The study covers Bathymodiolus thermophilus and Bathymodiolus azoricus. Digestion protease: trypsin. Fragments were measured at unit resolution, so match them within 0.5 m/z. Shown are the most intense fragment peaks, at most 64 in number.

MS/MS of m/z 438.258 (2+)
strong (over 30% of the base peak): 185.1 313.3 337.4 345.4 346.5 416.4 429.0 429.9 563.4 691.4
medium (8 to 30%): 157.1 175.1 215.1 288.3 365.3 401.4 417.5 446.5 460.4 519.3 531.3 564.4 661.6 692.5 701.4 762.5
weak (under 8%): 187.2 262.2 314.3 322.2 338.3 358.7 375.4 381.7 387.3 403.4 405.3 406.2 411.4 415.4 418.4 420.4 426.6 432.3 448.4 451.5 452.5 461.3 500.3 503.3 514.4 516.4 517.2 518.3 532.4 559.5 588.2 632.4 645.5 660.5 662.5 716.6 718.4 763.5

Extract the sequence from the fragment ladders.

The precursor is at m/z 438.258, its charge is 2+, and its neutral mass is 874.501 Da.

We read the y series from the C-terminus, starting from water plus a proton (19.018):
y1 175.1: +156.1 = R
y2 288.3: +113.2 = L/I
y3 345.4: +57.1 = G
y4 416.4: +71.0 = A
y5 563.4: +147.0 = F
y6 691.4: +128.0 = K/Q
y7 762.5: +71.1 = A
Mass difference, last y ion to MH+: 113.0 = L/I

The b-ion series, read from the N-terminus, with a start of 1.007 (one proton):
b2 185.1: +184.1 = perhaps A + L/I, or P + S (order unknown)
b3 313.3: +128.2 = K/Q
b4 460.4: +147.1 = F
b5 531.3: +70.9 = A
b7 701.4: +170.1 = perhaps A + V, or G + L/I (order unknown)
Delta (MH+ - H2O - last b): 156.1 = R

The peptide assignment is IAQFAGIR, for which the calculated mass is 874.502 Da. Note that the steps do not separate L from I or K from Q.

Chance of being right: 99%
Fragment matches: 175.1 y1+, 288.3 y2+, 345.4 y3+, 416.4 y4+, 563.4 y5+, 691.4 y6+, 346.5 y6++, 762.5 y7+, 185.1 b2+, 313.3 b3+, 460.4 b4+, 531.3 b5+, 701.4 b7+, 514.4 b5-NH3+, 432.3 a4+, 157.1 a2+ or y1-H2O+, 429.0 prec-H2O++, 417.5 y4+ 13C, 461.3 b4+ 13C, 532.4 b5+ 13C, 564.4 y5+ 13C, 692.5 y6+ 13C, 763.5 y7+ 13C